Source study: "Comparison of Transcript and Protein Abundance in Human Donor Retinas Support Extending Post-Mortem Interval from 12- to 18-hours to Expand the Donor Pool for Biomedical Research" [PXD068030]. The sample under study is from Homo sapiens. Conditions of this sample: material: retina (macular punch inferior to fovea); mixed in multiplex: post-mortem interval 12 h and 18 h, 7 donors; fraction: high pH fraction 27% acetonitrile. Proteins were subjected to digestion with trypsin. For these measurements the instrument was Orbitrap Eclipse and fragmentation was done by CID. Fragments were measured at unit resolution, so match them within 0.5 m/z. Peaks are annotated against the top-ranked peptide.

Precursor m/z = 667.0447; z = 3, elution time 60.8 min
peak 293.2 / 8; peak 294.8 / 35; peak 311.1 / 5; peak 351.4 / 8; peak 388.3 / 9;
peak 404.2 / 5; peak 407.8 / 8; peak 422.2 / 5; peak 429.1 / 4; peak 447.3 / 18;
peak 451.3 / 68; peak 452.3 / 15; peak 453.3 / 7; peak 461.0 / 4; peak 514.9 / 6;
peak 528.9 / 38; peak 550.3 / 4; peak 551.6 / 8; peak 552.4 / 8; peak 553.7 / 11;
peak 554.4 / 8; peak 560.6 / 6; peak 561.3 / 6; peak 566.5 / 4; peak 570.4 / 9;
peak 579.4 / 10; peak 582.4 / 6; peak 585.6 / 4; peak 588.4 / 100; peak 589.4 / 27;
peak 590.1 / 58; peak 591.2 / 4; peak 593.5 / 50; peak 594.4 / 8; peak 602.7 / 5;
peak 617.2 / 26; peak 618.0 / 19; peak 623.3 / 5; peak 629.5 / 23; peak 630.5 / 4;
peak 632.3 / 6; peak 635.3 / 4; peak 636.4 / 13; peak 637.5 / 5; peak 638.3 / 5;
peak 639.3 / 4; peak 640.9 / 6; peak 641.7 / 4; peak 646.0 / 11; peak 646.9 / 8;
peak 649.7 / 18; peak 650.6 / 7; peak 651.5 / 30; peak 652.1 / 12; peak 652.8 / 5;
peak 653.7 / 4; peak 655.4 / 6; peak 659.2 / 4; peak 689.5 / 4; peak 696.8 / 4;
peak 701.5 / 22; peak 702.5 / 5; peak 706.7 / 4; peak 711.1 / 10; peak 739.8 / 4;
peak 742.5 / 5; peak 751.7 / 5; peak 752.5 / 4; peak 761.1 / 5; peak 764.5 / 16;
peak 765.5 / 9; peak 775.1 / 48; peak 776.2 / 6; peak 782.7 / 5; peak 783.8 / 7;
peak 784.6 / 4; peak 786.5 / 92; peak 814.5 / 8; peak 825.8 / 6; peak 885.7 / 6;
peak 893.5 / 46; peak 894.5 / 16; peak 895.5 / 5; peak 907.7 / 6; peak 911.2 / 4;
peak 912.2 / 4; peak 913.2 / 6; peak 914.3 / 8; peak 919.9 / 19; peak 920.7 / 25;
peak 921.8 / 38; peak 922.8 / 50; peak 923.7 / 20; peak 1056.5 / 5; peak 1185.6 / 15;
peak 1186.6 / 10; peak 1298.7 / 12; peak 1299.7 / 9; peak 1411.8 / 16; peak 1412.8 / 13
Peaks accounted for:
- 451.3: y1 +K(tmtpro)
- 588.4: y2 +H
- 294.8: y2^2
- 701.5: y3 +I
- 814.5: y4 +L
- 553.7: y6^2 +YE
- 636.4: b3 +(tmtpro)-MSI
- 764.5: b4 +Q
- 893.5: b5 +E
- 447.3: b5^2
- 1056.5: b6 +Y
- 528.9: b6^2
- 1185.6: b7 +E
- 593.5: b7^2
- 1298.7: b8 +L
- 649.7: b8^2
- 1411.8: b9 +I
- 775.1: b10^2 +H
- 570.4: y2-H2O
- 452.3: y1+i
- 589.4: y2+i
- 637.5: b3+i
- 702.5: y3+i
- 765.5: b4+i
- 894.5: b5+i
- 1186.6: b7+i
- 1299.7: b8+i
- 1412.8: b9+i
Putative peptide: (tmtpro)-MSIQEYELIHK(tmtpro)
Est. probability: 99%
Calculated mass: 1998.1105 Da
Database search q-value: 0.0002
Protein: Phosducin (PDC, P20941)
Protein positions: 72-82
Taxon: Homo sapiens
Residues whose order the peaks leave open: M1-I3